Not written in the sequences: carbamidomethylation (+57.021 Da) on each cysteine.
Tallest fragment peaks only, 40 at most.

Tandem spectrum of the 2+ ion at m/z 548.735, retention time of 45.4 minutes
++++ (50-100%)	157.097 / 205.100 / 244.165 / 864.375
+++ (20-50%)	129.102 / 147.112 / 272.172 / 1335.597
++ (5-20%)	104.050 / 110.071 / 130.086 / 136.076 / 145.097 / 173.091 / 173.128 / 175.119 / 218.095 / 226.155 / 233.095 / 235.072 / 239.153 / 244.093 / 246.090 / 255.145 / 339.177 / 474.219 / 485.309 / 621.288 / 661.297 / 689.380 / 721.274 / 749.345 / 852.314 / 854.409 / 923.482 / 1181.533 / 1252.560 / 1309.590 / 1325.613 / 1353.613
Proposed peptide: TMDQFDDPK
Posterior probability: 0.99
Also possible: none close
PTMs: none
Monoisotopic mass: 1095.4543 Da
Intensity explained: 46%
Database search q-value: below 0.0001
Measured neutral mass: 1095.455 Da
Order taken from the database: T1-M2
Peak annotations:
147.112,y1
244.165,y2
474.219,y4
621.288,y5
749.345,y6
864.375,y7
233.095,b2
129.102,y1-H2O
130.086,y1-NH3
226.155,y2-H2O
205.100,a2
244.093,internal DQ

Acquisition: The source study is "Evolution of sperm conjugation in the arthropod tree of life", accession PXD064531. The proteins underwent trypsin digestion. The instrument used was Orbitrap Fusion Lumos.